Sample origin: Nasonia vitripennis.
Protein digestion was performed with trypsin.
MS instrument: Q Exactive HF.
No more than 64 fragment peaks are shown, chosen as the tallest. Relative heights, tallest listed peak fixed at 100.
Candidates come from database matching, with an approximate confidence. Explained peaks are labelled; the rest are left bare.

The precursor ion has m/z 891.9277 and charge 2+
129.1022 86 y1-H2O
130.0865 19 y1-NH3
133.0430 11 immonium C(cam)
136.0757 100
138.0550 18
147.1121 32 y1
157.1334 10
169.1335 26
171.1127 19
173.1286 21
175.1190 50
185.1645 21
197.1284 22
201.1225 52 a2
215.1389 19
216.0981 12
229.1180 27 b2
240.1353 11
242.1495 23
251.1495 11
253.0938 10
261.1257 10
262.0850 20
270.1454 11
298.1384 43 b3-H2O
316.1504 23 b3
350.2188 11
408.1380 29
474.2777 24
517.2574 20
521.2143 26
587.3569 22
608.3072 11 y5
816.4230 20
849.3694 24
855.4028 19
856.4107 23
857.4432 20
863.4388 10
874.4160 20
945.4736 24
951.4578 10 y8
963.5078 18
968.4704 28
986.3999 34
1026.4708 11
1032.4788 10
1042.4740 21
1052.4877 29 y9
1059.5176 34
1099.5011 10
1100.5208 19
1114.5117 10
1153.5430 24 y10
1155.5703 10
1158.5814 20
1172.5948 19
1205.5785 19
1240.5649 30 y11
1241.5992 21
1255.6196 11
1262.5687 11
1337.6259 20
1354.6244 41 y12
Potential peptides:
1) DLSLNSTTDDITSC[Carbamidomethyl]IK (confidence 99%)
Intensity explained: 30%; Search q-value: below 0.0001; Order taken from the database: D1-L2, D9-I11, T12-I15